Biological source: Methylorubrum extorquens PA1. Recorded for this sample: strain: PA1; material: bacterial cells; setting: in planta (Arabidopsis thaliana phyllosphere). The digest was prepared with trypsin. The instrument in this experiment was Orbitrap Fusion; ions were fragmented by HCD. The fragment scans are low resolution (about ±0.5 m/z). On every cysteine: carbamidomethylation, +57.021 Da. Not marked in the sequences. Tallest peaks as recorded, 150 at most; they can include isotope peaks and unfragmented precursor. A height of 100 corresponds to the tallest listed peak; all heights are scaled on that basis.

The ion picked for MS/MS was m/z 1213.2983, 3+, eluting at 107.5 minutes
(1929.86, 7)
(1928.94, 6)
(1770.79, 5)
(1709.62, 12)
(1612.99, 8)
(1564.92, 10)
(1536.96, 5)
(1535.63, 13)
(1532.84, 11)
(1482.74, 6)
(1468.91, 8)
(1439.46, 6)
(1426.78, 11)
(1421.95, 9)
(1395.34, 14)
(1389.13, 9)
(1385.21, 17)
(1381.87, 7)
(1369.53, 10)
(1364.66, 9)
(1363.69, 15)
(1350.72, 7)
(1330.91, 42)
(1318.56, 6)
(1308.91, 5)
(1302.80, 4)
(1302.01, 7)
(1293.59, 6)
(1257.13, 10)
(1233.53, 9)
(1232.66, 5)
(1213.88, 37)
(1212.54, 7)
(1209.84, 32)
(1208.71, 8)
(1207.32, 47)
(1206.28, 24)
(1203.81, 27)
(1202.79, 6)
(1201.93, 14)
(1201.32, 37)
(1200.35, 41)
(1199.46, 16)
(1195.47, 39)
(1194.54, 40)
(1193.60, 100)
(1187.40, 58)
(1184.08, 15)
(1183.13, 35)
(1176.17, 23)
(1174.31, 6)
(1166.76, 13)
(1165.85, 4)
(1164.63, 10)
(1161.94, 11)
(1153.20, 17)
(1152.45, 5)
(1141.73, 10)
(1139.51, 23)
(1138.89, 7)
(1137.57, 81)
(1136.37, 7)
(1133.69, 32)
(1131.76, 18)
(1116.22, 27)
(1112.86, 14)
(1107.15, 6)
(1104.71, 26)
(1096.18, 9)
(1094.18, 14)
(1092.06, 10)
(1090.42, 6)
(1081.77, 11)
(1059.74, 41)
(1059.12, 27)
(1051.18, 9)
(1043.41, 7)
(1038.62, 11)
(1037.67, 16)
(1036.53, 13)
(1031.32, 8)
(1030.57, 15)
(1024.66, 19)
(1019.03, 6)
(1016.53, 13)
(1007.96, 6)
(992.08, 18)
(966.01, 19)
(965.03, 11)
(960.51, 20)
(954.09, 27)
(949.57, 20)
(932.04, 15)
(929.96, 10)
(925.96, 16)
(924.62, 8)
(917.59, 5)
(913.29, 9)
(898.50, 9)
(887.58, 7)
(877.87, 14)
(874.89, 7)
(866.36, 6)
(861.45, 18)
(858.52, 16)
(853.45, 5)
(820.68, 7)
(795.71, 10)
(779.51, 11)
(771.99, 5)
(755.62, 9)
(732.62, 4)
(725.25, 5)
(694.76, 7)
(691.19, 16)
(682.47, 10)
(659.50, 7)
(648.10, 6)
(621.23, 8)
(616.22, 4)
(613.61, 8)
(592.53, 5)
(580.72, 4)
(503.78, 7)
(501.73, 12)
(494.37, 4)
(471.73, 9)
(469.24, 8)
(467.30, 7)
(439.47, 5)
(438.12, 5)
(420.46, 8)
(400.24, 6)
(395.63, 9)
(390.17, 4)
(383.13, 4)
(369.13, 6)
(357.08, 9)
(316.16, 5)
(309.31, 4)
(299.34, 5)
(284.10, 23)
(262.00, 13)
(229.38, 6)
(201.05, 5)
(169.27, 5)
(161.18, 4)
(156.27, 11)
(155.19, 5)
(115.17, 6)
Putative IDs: {"IDPADGPPSQFLGILGMPGMTAYTGLLEIGRPQPK": "90%"}
PTMs: none
Monoisotopic mass: 3636.8684 Da
Matched intensity: 19%
Backbone bonds with an ion: 15 of 34
Neutral mass: 3636.873 Da
Stretches of unproven order: I1-D2, P3-G6, P7-Q10, G13-L15, P18-T21, A22-Y23, T24-L26, G30-R31, P32-K35
Fragment ions: [(469.24, "y4"), (682.47, "y6"), (795.71, "y7"), (924.62, "y8"), (1037.67, "y9"), (1308.91, "y12"), (771.99, "y14++"), (1928.94, "y18"), (965.03, "y18++"), (1030.57, "y19++"), (1059.12, "y20++"), (1200.35, "y23++"), (1257.13, "y24++"), (1330.91, "y25++"), (1535.63, "y29++"), (1137.57, "y33+++"), (1133.69, "y10-NH3"), (960.51, "b10-H2O"), (201.05, "a2"), (1038.62, "y9 isotope"), (1929.86, "y18 isotope")]